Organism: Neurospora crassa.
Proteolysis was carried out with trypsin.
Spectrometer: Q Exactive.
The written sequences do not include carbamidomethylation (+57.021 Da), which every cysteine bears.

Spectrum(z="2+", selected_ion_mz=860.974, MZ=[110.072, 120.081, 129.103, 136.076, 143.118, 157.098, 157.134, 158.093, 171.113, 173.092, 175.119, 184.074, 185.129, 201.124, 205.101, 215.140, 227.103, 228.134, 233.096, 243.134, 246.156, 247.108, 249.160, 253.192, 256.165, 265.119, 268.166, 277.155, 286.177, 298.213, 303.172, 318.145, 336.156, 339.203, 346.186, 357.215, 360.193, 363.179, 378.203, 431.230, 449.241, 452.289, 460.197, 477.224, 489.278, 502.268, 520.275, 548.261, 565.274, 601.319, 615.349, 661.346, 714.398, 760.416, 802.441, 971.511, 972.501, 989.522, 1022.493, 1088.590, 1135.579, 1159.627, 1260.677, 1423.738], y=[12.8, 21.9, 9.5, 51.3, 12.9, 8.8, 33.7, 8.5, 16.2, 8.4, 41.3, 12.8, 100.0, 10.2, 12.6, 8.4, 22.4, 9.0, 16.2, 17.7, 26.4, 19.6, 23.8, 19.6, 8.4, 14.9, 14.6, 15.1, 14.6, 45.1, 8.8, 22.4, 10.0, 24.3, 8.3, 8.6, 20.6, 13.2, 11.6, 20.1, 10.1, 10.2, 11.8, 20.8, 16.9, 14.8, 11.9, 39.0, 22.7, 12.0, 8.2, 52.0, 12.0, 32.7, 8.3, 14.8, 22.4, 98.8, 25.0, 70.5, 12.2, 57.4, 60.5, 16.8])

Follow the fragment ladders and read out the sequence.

Precursor record: m/z 860.974 | charge 2+ | neutral mass 1719.933 Da.

y series | from C-terminus | start H2O + H+ (19.018):
y1 175.119: +156.101 = R
y3 363.179: +188.060 = possibly G + M, or S + T (order not shown)
y4 477.224: +114.045 = N
y5 548.261: +71.037 = A
y6 661.346: +113.085 = L/I
y7 760.416: +99.070 = V
y9 989.522: +229.106 = possibly Q + T (order not shown)
y10 1088.590: +99.068 = V
y11 1159.627: +71.037 = A
y12 1260.677: +101.050 = T
y13 1423.738: +163.061 = Y
Difference between MH+ and the last y ion: 297.20 = a stretch that the mass alone does not identify

The b ions, taken from the N-terminus, build up from a proton (1.007):
b2 185.129: +184.122 = possibly A + L/I (order not shown)
b3 298.213: +113.084 = L/I

Together the steps give [184.122]LYTAV[229.106]VLAN[188.060]R, with each open stretch written as its mass. Mass does not tell L from I, so L stands for either.

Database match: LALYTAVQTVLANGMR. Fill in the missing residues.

- LA: calculated 184.121, observed 184.122
- QT: calculated 229.106, observed 229.106
- GM: calculated 188.062, observed 188.060
Peptide mass: 1719.934 Da (calculated).

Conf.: firm
Assignments:
136.076,immonium Y
143.118,internal-AV-CO
157.134,a2
158.093,y1-NH3
171.113,internal-AV
173.092,internal-TA
175.119,y1
185.129,b2
201.124,internal-TV
228.134,internal-VQ
247.108,internal-YT-H2O
249.160,internal-LY-CO
265.119,internal-YT
277.155,internal-LY
298.213,b3
318.145,internal-YTA-H2O
336.156,internal-YTA
360.193,internal-LYT-H2O
363.179,y3
378.203,internal-LYT
431.230,y8++
449.241,internal-ALYT
460.197,y4-NH3
477.224,y4
548.261,y5
615.349,b6-H2O
661.346,y6
760.416,y7
971.511,y9-H2O
972.501,y9-NH3
989.522,y9
1088.590,y10
1159.627,y11
1260.677,y12
1423.738,y13